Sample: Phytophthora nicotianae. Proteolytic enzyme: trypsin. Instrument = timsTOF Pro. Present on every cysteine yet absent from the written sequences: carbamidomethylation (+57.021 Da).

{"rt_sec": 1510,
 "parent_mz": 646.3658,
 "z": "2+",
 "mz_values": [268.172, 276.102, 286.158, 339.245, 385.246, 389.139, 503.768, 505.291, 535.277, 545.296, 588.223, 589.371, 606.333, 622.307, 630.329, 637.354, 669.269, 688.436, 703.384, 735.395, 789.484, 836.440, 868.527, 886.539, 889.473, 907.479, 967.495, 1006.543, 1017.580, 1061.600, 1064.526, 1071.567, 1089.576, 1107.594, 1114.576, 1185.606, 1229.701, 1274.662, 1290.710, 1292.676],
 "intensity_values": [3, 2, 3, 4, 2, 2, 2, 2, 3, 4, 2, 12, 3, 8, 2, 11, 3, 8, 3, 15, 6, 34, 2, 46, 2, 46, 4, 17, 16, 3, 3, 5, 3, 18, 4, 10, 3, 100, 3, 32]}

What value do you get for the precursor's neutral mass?
(m/z − 1.00728) × 2 = 1290.717 Da.

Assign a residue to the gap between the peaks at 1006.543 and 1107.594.
Measured gap 101.051 versus residue mass 101.048: a match to threonine (T).

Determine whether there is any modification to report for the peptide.
No, none.

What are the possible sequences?
ALTVATLSVSSDK
Estimated probability: 0.99
Close rivals: none close

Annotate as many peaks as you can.
mz,ion
907.48,y9
836.44,y8
1107.59,y11
1006.54,y10
735.40,y7
637.35,precursor-H2O(2+)
622.31,y6
545.30,y11-H2O(2+)
1089.58,y11-H2O
535.28,y5
889.47,y9-H2O
385.25,b4

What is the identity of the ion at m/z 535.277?
Ion: y5. m/z: 535.277. Corresponds to the last 5 residues (VSSDK), charge 1+.

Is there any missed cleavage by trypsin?
Zero missed sites.